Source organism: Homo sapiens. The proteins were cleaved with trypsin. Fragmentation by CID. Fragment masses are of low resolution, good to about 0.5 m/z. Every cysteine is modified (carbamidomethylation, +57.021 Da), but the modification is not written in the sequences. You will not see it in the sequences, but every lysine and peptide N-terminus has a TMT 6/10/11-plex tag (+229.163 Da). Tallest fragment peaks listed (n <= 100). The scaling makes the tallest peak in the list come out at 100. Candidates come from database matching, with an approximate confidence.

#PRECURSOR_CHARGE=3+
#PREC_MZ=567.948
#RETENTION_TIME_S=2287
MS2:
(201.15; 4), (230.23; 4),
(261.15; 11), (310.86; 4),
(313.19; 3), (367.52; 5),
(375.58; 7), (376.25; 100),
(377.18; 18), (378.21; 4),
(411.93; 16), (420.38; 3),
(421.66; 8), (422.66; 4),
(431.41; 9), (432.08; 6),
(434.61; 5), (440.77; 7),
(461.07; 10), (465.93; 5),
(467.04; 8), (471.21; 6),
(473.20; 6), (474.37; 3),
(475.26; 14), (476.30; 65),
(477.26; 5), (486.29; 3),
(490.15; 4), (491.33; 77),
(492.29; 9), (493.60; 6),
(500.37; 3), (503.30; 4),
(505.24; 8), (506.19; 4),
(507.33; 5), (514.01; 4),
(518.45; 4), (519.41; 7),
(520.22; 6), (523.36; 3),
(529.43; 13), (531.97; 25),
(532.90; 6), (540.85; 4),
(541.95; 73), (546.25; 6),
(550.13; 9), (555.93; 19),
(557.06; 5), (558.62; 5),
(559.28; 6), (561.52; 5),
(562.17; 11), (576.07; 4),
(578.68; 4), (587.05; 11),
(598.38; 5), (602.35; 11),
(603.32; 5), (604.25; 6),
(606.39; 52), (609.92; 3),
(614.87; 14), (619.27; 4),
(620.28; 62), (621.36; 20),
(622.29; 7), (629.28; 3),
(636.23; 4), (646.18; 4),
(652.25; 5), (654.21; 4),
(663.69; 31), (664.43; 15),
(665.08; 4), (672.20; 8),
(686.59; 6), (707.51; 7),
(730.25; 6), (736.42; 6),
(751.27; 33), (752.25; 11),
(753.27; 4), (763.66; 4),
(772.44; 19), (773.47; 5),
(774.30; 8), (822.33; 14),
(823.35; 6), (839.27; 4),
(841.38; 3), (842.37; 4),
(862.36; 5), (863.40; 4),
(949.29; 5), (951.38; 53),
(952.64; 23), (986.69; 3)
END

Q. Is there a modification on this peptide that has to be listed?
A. No, there is none to report.

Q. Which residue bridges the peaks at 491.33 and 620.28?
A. Measured gap 128.95 versus residue mass 129.04: a match to glutamate (E).

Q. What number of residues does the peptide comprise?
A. Its length is 10 residues.

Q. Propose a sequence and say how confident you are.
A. DCFVAEMEDK 90%

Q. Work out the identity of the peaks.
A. 376.25 is y1+ | 491.33 is y2+ | 620.28 is y3+ | 505.24 is b2+ | 652.25 is b3+ | 822.33 is b5+ | 411.93 is b5++ | 541.95 is b7++ | 606.39 is b8++ | 663.69 is b9++ | 473.20 is y2-H2O+ | 602.35 is y3-H2O+ | 476.30 is y6++ or b6++ | 751.27 is b4+ or y4+ | 951.38 is y6+ or b6+ | 562.17 is precursor-H2O+++ | 377.18 is y1+ iso1 | 492.29 is y2+ iso1 | 621.36 is y3+ iso1 | 823.35 is b5+ iso1

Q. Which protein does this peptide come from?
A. CNK3/IPCEF1 fusion protein (CNK3/IPCEF1, G9CGD6), residues 170 to 179 (other genes whose proteins hold it: 1).